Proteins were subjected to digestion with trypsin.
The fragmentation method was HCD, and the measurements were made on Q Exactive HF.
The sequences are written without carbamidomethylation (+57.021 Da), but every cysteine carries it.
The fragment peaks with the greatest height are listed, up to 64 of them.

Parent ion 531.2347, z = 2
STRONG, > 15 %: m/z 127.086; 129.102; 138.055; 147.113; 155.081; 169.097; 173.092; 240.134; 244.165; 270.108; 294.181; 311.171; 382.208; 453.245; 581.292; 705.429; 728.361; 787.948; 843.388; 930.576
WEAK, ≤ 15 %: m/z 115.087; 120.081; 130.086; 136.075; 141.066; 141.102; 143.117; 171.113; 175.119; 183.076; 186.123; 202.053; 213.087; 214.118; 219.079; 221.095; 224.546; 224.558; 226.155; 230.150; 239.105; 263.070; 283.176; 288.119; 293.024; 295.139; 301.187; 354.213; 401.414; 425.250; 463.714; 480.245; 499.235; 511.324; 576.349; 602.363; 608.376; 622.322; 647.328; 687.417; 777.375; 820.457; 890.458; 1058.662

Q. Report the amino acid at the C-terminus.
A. Lysine, K.

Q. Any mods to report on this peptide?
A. Yes. Mods: oxidation on M2.

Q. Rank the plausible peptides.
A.
- AM[Oxidation]DFTGEFK - 0.99

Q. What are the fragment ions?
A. y1 (147.113) | y2 (294.181) | y4 (480.245) | y5 (581.292) | y6 (728.361) | y7 (843.388) | b2 (219.079) | y1-H2O (129.102) | y1-NH3 (130.086) | b2-CH4SO (155.081) | b3-CH4SO (270.108) | p-CH4SO²⁺ (499.235) | immonium F (120.081)

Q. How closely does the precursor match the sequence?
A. Expected m/z 531.2341; deviation +1.2 ppm.